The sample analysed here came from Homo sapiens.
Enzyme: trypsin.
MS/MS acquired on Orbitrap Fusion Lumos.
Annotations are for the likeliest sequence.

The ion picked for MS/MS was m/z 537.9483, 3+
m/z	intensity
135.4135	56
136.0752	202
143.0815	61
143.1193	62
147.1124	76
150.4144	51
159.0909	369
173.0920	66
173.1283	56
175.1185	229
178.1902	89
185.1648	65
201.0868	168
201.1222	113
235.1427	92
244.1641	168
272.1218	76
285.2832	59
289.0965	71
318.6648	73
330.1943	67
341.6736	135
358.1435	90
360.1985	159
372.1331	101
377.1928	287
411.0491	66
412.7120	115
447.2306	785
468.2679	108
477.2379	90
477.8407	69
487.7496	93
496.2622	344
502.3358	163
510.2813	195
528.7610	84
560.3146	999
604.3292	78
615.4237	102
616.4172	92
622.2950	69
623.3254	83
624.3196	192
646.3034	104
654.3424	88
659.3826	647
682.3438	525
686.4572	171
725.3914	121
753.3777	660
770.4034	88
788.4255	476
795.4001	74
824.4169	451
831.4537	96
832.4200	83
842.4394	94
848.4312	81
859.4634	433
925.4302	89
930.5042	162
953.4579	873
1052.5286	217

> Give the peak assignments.
143.0815 is internal AA | 159.0909 is imm(W) | 173.0920 is internal AE-CO | 173.1283 is internal IS-CO | 175.1185 is y1 | 201.0868 is internal AE | 201.1222 is internal IS | 272.1218 is internal AAE | 330.1943 is y6²⁺ | 341.6736 is b7²⁺ | 360.1985 is y3 | 377.1928 is b8²⁺ | 412.7120 is b9²⁺ | 447.2306 is y4 | 468.2679 is a6 | 496.2622 is b6 | 560.3146 is y5 | 654.3424 is a7 | 659.3826 is y6 | 682.3438 is b7 | 753.3777 is b8 | 788.4255 is y7 | 824.4169 is b9 | 842.4394 is y8-NH3 | 859.4634 is y8 | 930.5042 is y9 | 953.4579 is b10 | 1052.5286 is b11

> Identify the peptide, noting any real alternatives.
RGPGGAWAAEVISNAR
Probability correct: 0.99
Alternatives: none found